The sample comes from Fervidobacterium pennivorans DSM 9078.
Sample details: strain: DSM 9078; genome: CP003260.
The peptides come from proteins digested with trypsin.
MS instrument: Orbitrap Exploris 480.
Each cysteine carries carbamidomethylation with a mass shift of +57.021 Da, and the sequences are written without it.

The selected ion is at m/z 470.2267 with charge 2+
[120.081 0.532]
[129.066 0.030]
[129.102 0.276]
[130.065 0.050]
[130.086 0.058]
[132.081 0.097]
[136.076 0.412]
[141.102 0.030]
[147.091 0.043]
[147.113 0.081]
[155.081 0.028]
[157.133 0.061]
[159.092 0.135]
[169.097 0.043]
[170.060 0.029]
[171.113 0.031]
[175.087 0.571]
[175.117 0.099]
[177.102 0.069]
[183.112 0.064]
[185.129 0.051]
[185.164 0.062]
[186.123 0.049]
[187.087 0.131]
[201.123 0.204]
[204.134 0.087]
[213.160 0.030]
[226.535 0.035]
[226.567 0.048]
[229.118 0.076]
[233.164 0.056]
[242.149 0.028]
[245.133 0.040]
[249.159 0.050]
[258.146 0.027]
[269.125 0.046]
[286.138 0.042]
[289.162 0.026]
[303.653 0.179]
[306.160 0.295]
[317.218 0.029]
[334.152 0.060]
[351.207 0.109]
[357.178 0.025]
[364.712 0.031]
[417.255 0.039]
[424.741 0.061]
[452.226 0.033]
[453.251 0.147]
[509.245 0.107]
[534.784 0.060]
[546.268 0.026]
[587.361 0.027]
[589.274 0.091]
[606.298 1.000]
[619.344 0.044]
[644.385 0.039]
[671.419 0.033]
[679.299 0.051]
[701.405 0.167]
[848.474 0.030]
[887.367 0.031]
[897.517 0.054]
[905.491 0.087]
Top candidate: FWPGNYR
Reliability: 0.90
Other possibilities: nothing close
Elemental formula: C46H58N12O10; Calculated monoisotopic mass: 938.4399 Da; Bonds covered: 4 of 6; From protein: Small-conductance mechanosensitive channel (Ferpe_1522, H9UDJ7); Protein positions: 156-162; Organism: Fervidobacterium pennivorans
Identified fragments: y1 = 175.12 | y3 = 452.23 | y4 = 509.25 | y5 = 606.30 | y5++ = 303.65 | b2 = 334.15 | y5-NH3 = 589.27 | a2 = 306.16 | PG internal = 155.08 | PGN internal = 269.13 | Imm-F = 120.08 | Imm-Y = 136.08 | Imm-W = 159.09
Further peaks fit a co-eluting peptide: EVLYGFGGGIKGGR, charge 3, m/z 470.59; its peaks: b2 = 229.12 | y3 = 289.16 | y4 = 417.26 | y6 = 587.36 | y7 = 644.39 | y8 = 701.41 | y9 = 848.47 | y10 = 905.49